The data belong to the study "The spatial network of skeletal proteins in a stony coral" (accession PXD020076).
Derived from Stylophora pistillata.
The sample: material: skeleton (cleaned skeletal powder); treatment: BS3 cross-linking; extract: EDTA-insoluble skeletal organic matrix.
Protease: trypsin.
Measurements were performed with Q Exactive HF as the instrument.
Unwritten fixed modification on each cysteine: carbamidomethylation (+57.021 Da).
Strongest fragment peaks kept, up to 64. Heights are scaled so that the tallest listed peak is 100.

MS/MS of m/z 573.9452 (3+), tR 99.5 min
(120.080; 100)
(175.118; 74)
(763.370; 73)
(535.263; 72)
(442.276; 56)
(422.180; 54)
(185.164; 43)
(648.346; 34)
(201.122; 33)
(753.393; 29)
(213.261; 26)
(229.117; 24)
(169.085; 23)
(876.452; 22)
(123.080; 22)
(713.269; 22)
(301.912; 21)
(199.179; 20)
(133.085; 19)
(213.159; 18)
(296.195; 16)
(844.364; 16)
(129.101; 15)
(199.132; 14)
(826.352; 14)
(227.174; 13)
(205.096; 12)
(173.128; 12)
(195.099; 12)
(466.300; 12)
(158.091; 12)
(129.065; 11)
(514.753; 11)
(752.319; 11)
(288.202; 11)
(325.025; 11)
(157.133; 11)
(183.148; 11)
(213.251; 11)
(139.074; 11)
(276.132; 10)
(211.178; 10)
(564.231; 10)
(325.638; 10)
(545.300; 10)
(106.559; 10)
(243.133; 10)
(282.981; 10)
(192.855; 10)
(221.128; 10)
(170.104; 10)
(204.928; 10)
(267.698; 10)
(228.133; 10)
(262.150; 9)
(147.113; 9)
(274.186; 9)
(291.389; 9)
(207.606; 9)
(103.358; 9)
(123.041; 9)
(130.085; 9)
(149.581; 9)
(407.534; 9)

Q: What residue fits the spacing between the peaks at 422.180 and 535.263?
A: The gap equals 113.083 and corresponds to leucine or isoleucine (L/I), which has a residue mass of 113.084.

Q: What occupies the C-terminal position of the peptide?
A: Arginine, written R.

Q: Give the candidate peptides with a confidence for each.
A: GAGTDEEALIDILCSR [99%]

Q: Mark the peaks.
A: 175.118 -> y1, 262.150 -> y2, 422.180 -> y3, 535.263 -> y4, 648.346 -> y5, 763.370 -> y6, 876.452 -> y7, 129.065 -> b2, 844.364 -> b9, 713.269 -> b8-H2O, 826.352 -> b9-H2O, 158.091 -> a3

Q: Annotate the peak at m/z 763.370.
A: Ion: y6. m/z: 763.370. Corresponds to the last 6 residues (DILCSR), charge 1+.

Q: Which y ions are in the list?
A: y1, y2, y3, y4, y5, y6 and y7.

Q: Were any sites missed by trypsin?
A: None present.